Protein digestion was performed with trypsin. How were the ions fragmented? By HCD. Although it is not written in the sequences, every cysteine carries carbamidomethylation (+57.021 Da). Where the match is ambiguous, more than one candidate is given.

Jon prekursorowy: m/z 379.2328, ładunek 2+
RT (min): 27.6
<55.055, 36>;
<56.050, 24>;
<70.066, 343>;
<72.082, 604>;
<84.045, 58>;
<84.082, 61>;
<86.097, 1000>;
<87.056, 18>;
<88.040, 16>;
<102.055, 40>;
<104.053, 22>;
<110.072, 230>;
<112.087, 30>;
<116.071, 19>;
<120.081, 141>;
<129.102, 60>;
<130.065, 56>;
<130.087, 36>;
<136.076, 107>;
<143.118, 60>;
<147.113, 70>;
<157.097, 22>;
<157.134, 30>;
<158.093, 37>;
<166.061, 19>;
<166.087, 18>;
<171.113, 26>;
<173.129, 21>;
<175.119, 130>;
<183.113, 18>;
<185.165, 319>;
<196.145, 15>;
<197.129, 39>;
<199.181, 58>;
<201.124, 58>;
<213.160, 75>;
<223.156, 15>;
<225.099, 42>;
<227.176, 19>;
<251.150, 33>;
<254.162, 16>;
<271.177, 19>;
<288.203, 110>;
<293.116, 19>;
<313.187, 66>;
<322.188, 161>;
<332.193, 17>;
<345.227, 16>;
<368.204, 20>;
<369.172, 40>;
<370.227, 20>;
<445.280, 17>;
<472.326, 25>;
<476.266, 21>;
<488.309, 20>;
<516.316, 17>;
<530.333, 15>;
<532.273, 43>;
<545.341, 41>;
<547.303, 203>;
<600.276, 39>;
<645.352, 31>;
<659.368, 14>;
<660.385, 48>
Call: QLALNAK
ID confidence: 40%
Not ruled out: IGGEILR 5%
The evidence is split between these peptides.
Labelled peaks, taking the likeliest candidate:
84.05 immonium Q-NH3
84.08 immonium K-NH3
86.10 immonium L/I
87.06 immonium N
129.10 y1-H2O
130.09 y1-NH3
147.11 y1
201.12 y2-NH3
313.19 b3
332.19 y3
370.23 prec-H2O^2
445.28 y4
516.32 y5